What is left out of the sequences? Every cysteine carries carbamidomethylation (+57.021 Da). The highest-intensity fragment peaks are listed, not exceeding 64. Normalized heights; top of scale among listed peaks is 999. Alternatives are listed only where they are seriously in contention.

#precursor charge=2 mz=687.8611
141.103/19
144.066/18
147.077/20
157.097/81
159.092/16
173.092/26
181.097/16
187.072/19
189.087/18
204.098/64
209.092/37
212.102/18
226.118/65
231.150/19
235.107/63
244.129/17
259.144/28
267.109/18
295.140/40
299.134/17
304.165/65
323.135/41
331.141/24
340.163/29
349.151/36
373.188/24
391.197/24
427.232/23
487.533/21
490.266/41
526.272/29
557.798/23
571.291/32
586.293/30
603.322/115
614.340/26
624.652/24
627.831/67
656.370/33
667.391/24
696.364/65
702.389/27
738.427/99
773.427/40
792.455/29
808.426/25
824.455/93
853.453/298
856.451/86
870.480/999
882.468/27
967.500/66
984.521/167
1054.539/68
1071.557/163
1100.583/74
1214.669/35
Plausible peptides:
1. GVFSNPAVRTAAAN - 0.99
Modified residues: none | Molecular formula: C59H95N19O19 | Backbone bonds with an ion: 9 of 13 | Observed mass: 1373.708 Da | Residues whose order the peaks leave open: G1-V2, R9-A11, A13-N14
Fragment ions: {"y9": 870.480, "y9-NH3": 853.453, "y10": 984.521, "y11": 1071.557, "y6": 603.322, "b2": 157.097, "b11": 1100.583, "y10-NH3": 967.500, "int TAA-H2O": 226.118, "b3": 304.165, "y2": 204.098, "int FS": 235.107, "y8": 773.427, "int FSN": 349.151, "y6-NH3": 586.293, "y7": 702.389, "int TA": 173.092, "b4": 391.197, "b4-H2O": 373.188, "int FSN-H2O": 331.141, "y9-NH3^2": 427.232, "y2-NH3": 187.072, "int NP": 212.102, "int TAA": 244.129, "int SNP": 299.134}

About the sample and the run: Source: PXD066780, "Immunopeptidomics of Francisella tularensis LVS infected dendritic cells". Take into account that no protease digestion was applied to these peptides. The experiment used Q Exactive as its mass spectrometer.